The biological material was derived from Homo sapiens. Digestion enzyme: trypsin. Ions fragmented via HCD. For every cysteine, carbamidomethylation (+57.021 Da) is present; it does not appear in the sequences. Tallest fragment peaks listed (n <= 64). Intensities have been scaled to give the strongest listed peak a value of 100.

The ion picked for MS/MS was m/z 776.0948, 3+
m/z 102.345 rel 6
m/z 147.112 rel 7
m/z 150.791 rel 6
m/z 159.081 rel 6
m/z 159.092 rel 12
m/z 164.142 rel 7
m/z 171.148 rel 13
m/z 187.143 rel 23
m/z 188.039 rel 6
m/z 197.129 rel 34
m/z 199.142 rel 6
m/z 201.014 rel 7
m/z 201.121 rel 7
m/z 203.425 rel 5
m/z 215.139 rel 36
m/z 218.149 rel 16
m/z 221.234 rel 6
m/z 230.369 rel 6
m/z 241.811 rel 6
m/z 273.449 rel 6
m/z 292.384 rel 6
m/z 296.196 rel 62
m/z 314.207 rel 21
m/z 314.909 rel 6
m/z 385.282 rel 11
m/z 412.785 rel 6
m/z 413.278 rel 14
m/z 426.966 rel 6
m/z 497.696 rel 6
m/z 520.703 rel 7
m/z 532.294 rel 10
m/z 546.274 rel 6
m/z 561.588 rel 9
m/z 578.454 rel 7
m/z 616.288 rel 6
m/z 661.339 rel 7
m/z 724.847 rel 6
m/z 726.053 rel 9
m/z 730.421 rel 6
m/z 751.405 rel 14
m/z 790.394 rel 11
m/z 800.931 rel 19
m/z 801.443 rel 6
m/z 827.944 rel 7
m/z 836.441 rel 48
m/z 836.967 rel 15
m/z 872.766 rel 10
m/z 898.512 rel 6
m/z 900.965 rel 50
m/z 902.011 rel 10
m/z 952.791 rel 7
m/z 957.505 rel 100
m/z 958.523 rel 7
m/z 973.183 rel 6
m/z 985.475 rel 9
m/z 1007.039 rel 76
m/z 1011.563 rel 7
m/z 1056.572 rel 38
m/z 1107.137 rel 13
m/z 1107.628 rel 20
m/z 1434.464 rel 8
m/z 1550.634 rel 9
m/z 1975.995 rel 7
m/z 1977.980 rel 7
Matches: {"LTVVLEAVNRSLQLEEWQAK": "99%"}
Mods: none
Error: -2.9 ppm
Share of listed intensity explained: 64%
Species: Homo sapiens
Neutral mass: 2325.263 Da
Residues whose order the peaks leave open: L1-T2, V8-E16, W17-Q18
Matched peaks: y1 = 147.112; y2 = 218.149; y4 = 532.294; y13++ = 800.931; y14++ = 836.441; y15++ = 900.965; y16++ = 957.505; y17++ = 1007.039; y18++ = 1056.572; b2 = 215.139; b3 = 314.207; b4 = 413.278; y2-NH3 = 201.121; b2-H2O = 197.129; b3-H2O = 296.196; a2 = 187.143; a4 = 385.282; int(VV-CO) = 171.148; int(VV) = 199.142; immonium W = 159.092